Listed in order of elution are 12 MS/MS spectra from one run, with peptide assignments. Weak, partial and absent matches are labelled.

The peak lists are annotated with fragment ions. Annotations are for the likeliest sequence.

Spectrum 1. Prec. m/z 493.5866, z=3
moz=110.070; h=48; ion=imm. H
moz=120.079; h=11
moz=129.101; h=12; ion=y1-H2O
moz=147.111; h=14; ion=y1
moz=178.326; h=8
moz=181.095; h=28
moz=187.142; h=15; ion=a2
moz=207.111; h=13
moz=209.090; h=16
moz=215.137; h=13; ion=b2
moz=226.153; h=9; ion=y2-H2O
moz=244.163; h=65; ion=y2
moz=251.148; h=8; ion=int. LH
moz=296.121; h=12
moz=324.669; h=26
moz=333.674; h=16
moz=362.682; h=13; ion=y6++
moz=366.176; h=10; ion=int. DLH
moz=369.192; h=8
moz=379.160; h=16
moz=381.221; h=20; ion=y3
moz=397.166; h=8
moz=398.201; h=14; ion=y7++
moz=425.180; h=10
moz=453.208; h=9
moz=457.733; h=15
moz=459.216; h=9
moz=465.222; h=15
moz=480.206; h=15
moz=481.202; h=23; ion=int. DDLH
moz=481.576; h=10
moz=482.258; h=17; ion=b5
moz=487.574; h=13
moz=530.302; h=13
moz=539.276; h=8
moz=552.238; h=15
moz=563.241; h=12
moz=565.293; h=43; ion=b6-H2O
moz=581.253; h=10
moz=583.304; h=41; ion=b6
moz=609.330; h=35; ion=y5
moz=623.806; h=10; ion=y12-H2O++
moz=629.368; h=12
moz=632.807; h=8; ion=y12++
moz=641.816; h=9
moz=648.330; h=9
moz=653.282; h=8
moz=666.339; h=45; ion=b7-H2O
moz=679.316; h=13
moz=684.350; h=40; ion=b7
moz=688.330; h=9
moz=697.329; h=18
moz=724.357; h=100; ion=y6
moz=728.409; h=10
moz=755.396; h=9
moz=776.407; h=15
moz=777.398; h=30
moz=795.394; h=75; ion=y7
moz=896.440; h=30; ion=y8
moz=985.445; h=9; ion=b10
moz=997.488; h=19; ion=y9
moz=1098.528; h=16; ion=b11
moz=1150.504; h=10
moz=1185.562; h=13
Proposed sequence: ITPS(-18.01)TTTADDLHPK
How sure: possible
Runners-up: ITPST(-18.01)TTADDLHPK (unlikely); IT(-18.01)PSTTTADDLHPK (unlikely)
Too few site-determining ions to place the modification firmly.

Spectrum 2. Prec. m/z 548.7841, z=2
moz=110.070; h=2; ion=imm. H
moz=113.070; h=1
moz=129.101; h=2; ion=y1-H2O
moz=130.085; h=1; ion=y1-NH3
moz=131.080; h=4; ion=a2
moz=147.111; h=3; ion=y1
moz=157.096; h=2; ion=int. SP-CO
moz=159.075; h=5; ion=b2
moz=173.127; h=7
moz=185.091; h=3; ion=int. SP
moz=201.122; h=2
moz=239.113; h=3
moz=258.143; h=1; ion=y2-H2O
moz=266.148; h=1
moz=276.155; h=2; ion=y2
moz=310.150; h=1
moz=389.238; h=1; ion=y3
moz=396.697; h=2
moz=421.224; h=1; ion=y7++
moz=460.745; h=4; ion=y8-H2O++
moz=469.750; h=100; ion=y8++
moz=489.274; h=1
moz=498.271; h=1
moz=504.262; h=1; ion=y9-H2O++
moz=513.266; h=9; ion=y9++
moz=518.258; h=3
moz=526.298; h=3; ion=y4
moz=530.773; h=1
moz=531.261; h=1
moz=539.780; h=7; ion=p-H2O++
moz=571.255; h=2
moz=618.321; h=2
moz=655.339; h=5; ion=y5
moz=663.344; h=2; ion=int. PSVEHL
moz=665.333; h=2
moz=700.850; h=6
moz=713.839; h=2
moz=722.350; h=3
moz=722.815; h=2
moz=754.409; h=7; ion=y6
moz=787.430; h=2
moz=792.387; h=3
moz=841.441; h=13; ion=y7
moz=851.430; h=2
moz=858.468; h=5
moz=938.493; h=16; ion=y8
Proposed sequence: ASPSVEHLEK
How sure: confident

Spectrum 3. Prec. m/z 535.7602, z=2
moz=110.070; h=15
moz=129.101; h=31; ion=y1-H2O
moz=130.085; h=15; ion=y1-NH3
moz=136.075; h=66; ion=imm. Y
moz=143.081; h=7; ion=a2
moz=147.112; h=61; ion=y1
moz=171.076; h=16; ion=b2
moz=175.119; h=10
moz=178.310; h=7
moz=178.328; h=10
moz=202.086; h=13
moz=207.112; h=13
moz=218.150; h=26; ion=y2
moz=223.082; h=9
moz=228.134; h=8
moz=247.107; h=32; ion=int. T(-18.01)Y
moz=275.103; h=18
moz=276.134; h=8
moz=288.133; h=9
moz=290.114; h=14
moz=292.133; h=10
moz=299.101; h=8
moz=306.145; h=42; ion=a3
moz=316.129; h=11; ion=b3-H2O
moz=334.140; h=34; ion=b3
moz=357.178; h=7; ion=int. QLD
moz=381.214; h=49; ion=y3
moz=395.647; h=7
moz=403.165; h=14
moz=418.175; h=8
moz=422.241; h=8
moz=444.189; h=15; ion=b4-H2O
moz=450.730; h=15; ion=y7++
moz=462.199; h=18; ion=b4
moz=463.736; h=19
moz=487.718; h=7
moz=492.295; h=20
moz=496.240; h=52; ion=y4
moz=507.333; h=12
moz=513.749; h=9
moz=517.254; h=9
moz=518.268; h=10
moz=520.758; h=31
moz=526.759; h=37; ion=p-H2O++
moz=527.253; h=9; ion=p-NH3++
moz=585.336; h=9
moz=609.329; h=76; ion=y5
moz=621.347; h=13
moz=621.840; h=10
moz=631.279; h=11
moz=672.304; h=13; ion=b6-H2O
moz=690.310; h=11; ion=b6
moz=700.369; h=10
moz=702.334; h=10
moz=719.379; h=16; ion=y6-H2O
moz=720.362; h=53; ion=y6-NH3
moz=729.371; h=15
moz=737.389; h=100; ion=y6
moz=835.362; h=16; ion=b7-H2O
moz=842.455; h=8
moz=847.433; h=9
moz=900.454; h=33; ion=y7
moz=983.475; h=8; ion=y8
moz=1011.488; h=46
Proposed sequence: ST(-18.01)YQLDYAK
How sure: likely
Runners-up: S(-18.01)TYQLDYAK (unlikely)
Too few site-determining ions to place the modification firmly.

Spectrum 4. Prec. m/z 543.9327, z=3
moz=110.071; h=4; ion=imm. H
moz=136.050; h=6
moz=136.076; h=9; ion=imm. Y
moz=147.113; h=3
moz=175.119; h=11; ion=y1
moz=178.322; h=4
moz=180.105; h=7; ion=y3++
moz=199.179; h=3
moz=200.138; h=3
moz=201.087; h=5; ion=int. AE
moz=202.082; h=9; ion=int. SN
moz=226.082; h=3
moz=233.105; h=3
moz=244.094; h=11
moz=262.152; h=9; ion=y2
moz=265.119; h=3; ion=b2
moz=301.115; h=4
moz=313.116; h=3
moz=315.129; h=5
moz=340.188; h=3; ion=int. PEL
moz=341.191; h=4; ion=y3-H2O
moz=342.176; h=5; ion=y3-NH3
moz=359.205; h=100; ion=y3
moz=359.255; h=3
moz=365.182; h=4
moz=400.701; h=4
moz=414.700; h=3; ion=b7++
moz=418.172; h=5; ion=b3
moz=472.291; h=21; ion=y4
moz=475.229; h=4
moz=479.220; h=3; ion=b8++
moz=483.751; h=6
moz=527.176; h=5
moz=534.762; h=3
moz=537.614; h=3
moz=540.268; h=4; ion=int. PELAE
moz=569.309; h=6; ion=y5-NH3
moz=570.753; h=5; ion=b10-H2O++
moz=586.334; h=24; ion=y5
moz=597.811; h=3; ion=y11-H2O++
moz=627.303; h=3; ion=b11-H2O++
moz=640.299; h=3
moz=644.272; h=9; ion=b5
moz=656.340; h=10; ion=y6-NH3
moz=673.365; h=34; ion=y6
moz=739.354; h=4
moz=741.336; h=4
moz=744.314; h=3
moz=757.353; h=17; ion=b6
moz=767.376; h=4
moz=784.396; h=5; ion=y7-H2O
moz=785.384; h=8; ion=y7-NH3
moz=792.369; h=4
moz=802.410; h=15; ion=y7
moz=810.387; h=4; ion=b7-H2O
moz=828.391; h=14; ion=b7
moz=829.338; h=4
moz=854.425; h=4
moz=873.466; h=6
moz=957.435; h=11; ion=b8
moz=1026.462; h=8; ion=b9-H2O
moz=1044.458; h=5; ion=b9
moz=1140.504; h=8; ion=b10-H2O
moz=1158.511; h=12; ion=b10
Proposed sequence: YTH(+15.99)PELAESNLPSR
How sure: likely

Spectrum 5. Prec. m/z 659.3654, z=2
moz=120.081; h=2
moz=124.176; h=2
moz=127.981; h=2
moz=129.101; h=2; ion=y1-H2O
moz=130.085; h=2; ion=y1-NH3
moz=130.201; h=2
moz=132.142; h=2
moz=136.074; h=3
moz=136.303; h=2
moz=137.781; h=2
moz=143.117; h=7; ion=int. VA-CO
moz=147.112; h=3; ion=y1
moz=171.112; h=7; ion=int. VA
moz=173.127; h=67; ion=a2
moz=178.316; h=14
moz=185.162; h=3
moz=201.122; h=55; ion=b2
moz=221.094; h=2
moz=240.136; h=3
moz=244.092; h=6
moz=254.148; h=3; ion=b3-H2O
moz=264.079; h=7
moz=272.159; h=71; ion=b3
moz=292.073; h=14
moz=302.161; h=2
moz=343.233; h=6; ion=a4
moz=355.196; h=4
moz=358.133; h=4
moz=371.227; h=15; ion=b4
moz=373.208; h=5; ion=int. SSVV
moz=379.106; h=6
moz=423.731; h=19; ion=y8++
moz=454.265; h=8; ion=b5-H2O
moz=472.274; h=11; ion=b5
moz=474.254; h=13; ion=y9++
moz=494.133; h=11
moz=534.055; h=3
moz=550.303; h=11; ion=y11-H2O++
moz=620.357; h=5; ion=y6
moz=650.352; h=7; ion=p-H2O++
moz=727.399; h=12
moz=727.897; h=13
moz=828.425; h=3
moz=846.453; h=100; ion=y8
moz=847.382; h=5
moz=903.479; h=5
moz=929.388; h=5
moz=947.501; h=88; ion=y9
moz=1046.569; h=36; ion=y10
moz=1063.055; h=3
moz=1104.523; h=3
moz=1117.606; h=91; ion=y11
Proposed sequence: TVAVTPETSSVVK
How sure: confident

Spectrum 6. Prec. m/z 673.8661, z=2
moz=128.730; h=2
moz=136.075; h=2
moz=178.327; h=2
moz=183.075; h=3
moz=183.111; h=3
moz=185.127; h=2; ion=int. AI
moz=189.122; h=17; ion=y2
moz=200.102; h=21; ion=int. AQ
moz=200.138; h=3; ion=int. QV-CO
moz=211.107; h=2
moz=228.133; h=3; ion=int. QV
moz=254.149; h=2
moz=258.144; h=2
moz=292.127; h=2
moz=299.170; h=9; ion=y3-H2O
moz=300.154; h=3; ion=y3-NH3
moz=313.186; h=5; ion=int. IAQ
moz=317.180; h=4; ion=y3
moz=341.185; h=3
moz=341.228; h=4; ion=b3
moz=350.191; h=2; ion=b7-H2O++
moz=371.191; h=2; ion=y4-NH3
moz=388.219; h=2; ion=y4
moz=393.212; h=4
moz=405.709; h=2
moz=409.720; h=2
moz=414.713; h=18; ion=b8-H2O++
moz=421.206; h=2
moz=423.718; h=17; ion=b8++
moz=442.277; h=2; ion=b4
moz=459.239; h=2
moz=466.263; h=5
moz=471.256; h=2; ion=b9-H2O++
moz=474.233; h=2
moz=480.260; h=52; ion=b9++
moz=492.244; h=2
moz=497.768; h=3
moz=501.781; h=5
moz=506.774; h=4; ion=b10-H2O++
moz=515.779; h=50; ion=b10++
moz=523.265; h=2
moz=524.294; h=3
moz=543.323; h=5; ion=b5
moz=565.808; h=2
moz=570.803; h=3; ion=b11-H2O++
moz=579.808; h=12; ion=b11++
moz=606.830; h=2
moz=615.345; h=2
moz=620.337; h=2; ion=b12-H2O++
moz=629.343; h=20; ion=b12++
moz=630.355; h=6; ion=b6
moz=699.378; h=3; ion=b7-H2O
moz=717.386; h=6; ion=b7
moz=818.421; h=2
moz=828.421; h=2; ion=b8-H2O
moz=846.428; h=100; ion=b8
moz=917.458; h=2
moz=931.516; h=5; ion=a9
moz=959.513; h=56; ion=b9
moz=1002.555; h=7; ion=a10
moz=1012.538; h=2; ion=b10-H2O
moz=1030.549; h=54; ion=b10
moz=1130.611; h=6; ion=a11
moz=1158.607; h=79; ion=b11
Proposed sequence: RAITTSSEIAQVA
How sure: confident

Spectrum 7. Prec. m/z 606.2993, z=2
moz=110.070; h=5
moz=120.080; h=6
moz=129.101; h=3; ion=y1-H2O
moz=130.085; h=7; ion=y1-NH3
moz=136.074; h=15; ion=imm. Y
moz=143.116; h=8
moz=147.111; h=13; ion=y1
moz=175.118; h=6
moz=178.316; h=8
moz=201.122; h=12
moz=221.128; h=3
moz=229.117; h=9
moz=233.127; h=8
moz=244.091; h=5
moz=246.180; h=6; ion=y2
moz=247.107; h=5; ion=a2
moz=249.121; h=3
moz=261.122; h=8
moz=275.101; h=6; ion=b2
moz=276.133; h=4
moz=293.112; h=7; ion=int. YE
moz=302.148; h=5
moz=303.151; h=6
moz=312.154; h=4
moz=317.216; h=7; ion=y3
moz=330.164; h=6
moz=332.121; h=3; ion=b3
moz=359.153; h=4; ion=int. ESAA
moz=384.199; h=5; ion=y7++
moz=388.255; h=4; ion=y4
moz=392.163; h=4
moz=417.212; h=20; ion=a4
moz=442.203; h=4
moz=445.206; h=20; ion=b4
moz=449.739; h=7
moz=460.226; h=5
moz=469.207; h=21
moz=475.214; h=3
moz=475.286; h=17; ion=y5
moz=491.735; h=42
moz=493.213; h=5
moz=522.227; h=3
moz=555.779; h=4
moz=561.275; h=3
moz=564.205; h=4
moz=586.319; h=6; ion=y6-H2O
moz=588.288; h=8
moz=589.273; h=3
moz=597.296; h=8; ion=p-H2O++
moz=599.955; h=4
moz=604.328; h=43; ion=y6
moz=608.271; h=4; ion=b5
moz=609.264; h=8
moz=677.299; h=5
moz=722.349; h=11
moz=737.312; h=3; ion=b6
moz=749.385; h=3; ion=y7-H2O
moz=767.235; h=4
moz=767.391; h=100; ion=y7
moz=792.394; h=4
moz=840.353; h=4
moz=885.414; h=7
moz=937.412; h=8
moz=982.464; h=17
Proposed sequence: (-18.01)-EYGLYESAAVK
How sure: likely

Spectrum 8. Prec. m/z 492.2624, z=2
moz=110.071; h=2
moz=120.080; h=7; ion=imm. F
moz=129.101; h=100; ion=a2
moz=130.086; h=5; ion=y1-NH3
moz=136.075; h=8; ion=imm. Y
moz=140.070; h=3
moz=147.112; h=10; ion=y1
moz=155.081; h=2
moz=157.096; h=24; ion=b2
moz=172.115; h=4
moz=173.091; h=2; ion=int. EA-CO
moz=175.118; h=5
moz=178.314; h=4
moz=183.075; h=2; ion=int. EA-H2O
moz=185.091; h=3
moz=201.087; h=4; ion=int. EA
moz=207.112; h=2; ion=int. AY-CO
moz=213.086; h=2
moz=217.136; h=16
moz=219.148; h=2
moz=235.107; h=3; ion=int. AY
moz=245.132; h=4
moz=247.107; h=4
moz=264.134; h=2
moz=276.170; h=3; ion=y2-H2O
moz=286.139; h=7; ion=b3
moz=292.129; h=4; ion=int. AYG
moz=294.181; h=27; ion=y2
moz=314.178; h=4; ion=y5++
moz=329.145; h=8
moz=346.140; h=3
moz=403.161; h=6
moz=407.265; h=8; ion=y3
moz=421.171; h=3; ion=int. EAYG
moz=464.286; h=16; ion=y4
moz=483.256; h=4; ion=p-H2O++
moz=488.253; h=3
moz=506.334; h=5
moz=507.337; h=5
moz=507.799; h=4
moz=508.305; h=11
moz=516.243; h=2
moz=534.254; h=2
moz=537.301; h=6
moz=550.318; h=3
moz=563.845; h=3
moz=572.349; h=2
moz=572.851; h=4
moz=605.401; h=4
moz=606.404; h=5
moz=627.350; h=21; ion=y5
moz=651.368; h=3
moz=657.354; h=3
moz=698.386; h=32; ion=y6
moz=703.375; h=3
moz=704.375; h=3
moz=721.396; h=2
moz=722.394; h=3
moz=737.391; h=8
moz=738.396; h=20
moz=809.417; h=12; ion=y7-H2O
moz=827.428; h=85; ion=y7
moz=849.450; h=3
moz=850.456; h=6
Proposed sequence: GVEAYGIFK
How sure: confident

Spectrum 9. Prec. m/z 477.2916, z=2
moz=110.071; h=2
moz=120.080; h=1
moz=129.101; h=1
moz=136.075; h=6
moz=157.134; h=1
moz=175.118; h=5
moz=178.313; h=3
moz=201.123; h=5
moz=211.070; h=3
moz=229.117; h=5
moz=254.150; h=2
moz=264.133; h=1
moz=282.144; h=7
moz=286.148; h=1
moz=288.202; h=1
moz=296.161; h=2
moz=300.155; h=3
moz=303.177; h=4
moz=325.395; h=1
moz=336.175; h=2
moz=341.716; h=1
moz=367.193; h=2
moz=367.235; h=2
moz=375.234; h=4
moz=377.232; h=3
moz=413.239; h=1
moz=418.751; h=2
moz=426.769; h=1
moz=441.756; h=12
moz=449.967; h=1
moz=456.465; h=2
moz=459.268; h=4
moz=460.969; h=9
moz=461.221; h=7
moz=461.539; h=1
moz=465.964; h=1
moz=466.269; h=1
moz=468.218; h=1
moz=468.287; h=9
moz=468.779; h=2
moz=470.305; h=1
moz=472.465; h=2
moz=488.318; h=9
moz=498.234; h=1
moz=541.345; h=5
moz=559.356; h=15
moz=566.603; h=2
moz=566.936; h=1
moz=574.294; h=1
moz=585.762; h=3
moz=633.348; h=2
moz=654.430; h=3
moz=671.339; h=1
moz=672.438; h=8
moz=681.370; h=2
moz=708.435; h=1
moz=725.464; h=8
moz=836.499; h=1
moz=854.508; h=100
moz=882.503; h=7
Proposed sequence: no confident match

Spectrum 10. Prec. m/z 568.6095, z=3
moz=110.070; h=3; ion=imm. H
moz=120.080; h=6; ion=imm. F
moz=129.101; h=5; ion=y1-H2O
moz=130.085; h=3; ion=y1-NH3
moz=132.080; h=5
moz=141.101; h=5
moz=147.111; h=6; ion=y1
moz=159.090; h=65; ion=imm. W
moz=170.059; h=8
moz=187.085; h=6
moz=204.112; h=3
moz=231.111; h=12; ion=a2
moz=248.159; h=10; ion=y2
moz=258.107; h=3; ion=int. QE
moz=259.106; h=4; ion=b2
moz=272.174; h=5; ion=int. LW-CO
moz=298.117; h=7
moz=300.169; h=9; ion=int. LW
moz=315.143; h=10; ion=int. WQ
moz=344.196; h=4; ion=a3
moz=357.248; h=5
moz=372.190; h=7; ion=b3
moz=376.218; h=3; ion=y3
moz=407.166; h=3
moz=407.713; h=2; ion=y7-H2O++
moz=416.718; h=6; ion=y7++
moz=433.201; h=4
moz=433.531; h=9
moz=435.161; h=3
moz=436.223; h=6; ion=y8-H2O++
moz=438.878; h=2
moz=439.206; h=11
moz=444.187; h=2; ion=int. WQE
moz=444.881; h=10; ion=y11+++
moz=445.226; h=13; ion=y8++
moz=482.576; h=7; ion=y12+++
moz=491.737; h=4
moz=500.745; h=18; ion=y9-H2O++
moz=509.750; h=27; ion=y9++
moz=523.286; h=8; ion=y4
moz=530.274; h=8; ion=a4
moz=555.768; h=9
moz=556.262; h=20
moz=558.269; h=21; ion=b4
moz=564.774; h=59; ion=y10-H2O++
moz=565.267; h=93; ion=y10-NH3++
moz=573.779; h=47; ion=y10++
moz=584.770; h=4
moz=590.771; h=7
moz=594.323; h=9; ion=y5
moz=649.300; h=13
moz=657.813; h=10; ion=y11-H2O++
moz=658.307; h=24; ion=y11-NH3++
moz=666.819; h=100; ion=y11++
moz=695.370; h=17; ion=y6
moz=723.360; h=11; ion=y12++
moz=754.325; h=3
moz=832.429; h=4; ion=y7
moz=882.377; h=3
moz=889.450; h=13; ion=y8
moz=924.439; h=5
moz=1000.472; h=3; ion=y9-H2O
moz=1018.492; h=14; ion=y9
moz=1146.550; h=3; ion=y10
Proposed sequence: (-18.01)-EFLWQEGHTAFQTK
How sure: likely

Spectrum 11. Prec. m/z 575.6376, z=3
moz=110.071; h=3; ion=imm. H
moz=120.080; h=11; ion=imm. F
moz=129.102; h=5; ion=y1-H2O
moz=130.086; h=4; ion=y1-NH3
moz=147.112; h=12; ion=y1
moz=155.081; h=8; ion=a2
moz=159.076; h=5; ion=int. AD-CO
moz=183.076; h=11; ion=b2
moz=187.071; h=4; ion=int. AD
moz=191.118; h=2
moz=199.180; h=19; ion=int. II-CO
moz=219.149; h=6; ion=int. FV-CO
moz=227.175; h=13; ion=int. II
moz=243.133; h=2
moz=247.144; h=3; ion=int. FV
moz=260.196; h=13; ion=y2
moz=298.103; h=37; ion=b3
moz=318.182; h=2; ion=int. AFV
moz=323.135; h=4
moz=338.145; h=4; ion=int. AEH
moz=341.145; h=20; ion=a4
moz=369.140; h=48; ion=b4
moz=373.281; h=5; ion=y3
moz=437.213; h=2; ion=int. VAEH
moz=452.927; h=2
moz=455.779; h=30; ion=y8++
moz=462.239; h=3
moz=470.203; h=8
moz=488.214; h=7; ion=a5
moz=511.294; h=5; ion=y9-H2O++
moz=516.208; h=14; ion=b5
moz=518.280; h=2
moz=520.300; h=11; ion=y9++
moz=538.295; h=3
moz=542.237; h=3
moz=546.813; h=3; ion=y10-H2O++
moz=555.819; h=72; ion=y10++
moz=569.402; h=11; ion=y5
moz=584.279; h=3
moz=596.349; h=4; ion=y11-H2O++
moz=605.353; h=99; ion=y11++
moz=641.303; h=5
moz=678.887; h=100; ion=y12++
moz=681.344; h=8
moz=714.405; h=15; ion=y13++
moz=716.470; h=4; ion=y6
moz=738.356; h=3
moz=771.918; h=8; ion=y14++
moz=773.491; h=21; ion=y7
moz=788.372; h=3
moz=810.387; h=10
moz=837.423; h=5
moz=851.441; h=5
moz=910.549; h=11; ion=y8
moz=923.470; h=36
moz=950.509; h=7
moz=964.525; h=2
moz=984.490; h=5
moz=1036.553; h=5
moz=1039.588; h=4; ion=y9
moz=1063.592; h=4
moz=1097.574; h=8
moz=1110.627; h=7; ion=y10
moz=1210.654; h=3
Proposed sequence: (-18.01)-EADAFVAEHGFPVIIK
How sure: likely

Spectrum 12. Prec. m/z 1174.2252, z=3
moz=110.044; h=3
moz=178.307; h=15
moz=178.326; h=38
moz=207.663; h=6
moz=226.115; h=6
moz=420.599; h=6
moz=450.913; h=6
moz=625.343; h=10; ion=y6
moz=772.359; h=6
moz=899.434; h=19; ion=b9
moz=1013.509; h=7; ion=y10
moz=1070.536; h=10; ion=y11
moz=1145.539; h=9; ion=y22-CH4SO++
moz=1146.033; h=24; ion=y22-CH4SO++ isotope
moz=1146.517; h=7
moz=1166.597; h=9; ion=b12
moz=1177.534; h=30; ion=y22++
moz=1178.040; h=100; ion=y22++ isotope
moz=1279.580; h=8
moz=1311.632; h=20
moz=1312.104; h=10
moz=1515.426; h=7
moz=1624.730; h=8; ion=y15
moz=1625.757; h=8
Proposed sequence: AQQMQAAGIPGIPPYM(+15.99)PGAPMYYGPAGYPQPGAR with an M+1 precursor
How sure: unlikely
Runners-up: AQQMQAAGIPGIPPYMPGAPM(+15.99)YYGPAGYPQPGAR with an M+1 precursor (unlikely); AQQMQAAGIPGIPPYMP(+15.99)GAPMYYGPAGYPQPGAR with an M+1 precursor (unlikely)
Too few site-determining ions to place the modification firmly.

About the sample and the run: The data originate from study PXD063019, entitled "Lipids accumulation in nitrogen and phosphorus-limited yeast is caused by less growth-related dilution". Organisms in this study: Yarrowia lipolytica and Rhodotorula toruloides. Proteolysis: trypsin. Which fragmentation method? HCD.